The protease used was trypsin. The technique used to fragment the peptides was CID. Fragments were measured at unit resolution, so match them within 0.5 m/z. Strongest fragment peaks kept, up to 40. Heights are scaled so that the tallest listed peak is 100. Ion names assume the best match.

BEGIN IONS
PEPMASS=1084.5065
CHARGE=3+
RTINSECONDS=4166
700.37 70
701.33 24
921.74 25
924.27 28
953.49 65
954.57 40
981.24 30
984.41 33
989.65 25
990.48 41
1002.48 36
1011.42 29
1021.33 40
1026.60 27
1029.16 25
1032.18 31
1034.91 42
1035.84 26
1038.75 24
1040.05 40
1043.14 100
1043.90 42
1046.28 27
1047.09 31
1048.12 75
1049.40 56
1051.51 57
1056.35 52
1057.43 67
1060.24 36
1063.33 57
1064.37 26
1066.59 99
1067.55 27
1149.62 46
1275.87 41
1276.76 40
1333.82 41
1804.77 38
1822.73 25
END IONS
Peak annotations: y6 = 700.37, y9 = 953.49, y9 isotope = 954.57, y20-H2O 2+ = 989.65, b21 2+ = 1021.33, y21 2+ = 1047.09, y26 2+ = 1333.82
First choice: EN(+0.98)GNAVDPVDFPEEGPASAGSQEPGVPEVLSR
P(correct): 35%
Competing matches: ENGNAVDPVDFPEEGPASAGSQEPGVPEVLSR isolated at M+1 (15%); ENGN(+0.98)AVDPVDFPEEGPASAGSQEPGVPEVLSR (5%)